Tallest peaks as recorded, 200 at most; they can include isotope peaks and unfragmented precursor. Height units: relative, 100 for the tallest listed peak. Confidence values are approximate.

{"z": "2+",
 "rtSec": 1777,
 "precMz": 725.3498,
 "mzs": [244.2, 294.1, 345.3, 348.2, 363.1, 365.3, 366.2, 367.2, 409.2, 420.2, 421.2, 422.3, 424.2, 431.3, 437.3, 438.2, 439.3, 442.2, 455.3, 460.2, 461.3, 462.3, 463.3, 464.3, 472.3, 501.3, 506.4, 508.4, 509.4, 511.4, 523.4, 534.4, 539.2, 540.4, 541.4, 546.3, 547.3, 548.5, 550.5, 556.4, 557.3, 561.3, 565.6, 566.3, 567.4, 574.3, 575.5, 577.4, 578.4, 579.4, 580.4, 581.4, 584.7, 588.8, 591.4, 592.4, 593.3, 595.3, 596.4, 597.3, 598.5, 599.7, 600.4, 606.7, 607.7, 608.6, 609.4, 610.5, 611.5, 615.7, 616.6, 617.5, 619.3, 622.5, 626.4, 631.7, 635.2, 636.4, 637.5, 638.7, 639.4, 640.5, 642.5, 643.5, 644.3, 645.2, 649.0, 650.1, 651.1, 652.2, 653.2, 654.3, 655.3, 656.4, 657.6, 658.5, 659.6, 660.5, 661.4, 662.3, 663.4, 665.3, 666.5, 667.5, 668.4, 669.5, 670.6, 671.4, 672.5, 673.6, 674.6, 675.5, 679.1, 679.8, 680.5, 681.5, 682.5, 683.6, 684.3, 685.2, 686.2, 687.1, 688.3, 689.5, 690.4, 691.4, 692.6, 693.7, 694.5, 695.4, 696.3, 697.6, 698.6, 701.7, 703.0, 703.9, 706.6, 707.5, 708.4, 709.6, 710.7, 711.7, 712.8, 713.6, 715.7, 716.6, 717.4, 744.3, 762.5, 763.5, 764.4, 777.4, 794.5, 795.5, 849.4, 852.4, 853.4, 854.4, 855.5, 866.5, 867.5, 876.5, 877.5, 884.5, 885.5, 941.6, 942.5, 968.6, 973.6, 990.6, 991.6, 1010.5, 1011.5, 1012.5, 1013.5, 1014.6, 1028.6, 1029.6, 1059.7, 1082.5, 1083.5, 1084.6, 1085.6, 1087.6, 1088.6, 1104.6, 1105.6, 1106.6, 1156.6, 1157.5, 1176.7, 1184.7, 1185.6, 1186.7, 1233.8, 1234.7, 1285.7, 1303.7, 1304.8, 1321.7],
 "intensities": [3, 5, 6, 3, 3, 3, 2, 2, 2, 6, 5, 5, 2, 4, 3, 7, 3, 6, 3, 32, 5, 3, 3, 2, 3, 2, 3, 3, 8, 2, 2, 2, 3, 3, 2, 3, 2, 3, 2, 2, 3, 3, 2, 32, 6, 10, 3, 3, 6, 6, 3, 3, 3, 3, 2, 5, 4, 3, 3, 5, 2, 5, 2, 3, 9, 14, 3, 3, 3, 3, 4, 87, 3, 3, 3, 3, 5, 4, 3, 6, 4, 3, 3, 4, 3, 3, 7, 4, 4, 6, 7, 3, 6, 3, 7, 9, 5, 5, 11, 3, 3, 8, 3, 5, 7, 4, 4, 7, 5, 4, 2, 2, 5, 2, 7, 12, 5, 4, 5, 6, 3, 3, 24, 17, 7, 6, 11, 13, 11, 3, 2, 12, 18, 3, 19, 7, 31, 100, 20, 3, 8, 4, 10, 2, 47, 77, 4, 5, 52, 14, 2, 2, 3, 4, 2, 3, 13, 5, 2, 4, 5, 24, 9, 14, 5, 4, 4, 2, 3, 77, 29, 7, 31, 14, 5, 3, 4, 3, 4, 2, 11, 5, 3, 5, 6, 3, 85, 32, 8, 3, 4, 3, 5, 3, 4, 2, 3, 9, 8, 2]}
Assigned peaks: y(2)+ = 294.1, b(3)+ = 345.3, y(3)+ = 365.3, y(4)+ = 422.3, b(4)-H2O+ = 442.2, b(4)+ = 460.2, b(4)+ M+1 = 461.3, y(5)+ = 509.4, a(5)+ = 546.3, b(5)-NH3+ = 557.3, y(6)+ = 566.3, y(6)+ M+1 = 567.4, b(5)+ = 574.3, b(5)+ M+1 = 575.5, y(12)++ = 617.5, b(6)-NH3+ = 671.4, b(6)+ = 688.3, precursor-H2O++ = 716.6, y(8)+ = 762.5, y(8)+ M+1 = 763.5, b(8)-H2O+ = 866.5, b(8)-NH3+ = 867.5, y(9)+ = 876.5, y(9)+ M+1 = 877.5, b(8)+ = 884.5, b(8)+ M+1 = 885.5, b(9)+ = 941.6, y(10)+ = 990.6, y(10)+ M+1 = 991.6, b(10)-H2O+ = 1010.5, b(10)-NH3+ = 1011.5, b(10)-NH3+ M+1 = 1012.5, y(11)-H2O+ = 1087.6, y(11)+ = 1105.6, y(11)+ M+1 = 1106.6, b(12)+ = 1156.6, b(12)+ M+1 = 1157.5, b(13)+ = 1303.7, b(13)+ M+1 = 1304.8
Candidates, best first:
1) SEKN[Deamidated]NNPVGSGAFK (confidence 90%)
2) SEKNN[Deamidated]NPVGSGAFK (confidence 10%)
Too few site-determining ions to place the modification firmly.
Modifications: deamidation on N4; Molecular formula: C61H96N18O23; Error: -3.1 ppm; Share of listed intensity explained: 45%; Backbone bonds with an ion: 11 of 13; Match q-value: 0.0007; Source protein: ABC-type transport system, oligopeptide-family solute-binding protein (appA, Q183A6); Location: 188-201

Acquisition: The sample originates from Clostridioides difficile 630. The sample: strain: 630Δerm; material: cells; extract: cytosolic protein fraction; medium: brain heart infusion (BHI) complex medium; time: late exponential phase; internal standard: 15N-labelled cells grown on 15N-CDCM. Protease used: trypsin. The instrument was LTQ Orbitrap Velos, and the fragmentation method was CID. Fragment m/z values are accurate only to about 0.5.